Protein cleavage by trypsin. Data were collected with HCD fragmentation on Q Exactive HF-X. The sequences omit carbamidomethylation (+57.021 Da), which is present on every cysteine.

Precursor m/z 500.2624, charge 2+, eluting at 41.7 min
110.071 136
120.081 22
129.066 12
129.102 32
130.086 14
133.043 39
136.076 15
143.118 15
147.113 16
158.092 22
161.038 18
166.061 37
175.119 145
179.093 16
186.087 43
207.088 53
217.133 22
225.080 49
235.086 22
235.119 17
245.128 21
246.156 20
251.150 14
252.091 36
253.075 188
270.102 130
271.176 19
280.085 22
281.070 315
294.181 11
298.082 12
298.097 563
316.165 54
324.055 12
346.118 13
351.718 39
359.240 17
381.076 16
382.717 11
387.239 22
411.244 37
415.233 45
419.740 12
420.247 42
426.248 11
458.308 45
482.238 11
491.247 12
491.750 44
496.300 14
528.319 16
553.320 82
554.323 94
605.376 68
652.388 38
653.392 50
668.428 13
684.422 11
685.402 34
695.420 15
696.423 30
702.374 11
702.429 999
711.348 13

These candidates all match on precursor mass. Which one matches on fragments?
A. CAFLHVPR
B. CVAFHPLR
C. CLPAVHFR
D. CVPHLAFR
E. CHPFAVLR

Option E.

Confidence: confident
Identified fragments: 702.429 = y6, 298.097 = b2, 175.119 = y1, 110.071 = imm. H, 270.102 = a2, 605.376 = y5, 316.165 = internal PFA, 415.233 = internal PFAV, 458.308 = y4, 491.750 = prec-NH3²⁺, 420.247 = y7²⁺, 351.718 = y6²⁺, 133.043 = a1, 685.402 = y6-NH3, 120.081 = imm. F, 280.085 = b2-H2O, 217.133 = internal PF-CO, 158.092 = y1-NH3, 245.128 = internal PF, 271.176 = y2-NH3, 235.119 = internal HP, 528.319 = internal PFAVL